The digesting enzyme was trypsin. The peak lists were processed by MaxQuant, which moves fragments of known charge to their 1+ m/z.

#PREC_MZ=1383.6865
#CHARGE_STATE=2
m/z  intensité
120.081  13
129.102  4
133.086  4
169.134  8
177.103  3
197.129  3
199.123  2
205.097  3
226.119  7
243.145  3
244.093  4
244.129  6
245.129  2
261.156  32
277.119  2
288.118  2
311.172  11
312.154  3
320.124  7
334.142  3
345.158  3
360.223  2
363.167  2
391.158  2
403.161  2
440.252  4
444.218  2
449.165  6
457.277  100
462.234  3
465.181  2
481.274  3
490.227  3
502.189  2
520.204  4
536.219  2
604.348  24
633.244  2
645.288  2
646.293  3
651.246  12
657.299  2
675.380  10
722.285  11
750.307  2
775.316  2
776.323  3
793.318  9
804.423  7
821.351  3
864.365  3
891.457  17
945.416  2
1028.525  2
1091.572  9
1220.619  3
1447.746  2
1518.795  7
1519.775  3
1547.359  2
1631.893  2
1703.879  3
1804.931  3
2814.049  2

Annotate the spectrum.
261.156 (y2), 360.223 (y3), 457.277 (y4), 604.348 (y5), 675.380 (y6), 804.423 (y7), 891.457 (y8), 1091.572 (y10), 1220.619 (y11), 1447.746 (y13), 1518.795 (y14), 490.227 (b5), 750.307 (b7), 821.351 (b8), 129.102 (y1-H2O), 243.145 (y2-H2O), 244.129 (y2-NH3), 440.252 (y4-NH3), 945.416 (b10-H2O), 462.234 (a5), 169.134 (int PV-CO), 177.103 (int GF-CO), 197.129 (int PV), 205.097 (int GF), 244.093 (int ADG), 245.129 (int FP), 277.119 (int FE), 288.118 (int SEA), 311.172 (int PVN), 320.124 (int DGF), 334.142 (int GFE), 345.158 (int MAAA), 449.165 (int DGFE), 465.181 (int GFEM), 120.081 (imm. F)

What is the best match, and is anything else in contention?
VADGFEMAAATALANLESISEAFPVNK
Match probability: 0.99

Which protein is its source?
T-complex protein 1 subunit epsilon (LOC118279920, A0A9R0F2X2, Spodoptera frugiperda), residues 134 to 160; it is shared, with other genes numbering 1.

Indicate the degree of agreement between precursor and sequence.
The computed m/z is 1383.6864; the error is therefore +0.1 ppm.

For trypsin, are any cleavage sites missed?
Missed cleavages: none.

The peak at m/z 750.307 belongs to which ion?
The ion b7 gives the peak at m/z 750.307; it corresponds to the first 7 residues (VADGFEM), charge 1+.